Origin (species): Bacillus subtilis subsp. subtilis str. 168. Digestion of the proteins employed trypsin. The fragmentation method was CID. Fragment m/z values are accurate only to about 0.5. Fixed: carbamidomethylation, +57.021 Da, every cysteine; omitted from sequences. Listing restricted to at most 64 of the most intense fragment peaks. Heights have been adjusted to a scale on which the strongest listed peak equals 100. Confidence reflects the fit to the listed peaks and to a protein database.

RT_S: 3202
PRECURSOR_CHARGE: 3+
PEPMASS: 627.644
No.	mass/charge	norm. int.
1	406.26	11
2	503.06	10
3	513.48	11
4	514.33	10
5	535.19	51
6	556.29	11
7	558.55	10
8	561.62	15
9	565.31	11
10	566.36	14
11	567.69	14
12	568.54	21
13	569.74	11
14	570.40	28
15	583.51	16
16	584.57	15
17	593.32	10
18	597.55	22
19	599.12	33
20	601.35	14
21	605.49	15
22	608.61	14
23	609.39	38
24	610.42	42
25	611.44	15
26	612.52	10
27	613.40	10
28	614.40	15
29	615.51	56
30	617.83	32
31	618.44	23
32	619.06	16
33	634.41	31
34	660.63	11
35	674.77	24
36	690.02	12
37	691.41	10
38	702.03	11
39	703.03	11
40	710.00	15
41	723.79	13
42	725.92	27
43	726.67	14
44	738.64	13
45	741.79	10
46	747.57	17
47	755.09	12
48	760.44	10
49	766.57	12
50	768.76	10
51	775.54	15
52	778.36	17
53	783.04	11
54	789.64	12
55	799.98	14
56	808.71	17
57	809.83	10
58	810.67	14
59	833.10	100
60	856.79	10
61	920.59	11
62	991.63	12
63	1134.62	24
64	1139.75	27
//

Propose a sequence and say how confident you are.
SEDVMKTVDEIVESTAK
Confidence in the match: 99%

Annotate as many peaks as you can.
833.10: y15++ | 615.51: b11-H2O++ | 535.19: y5 | 599.12: y16+++ | 634.41: y6 | 725.92: y13++ | 1134.62: b10 | 747.57: y7 | 775.54: y14++ | 738.64: b13++ | 991.63: y9 | 660.63: y12++ | 406.26: y4

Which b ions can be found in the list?
b10 and b13.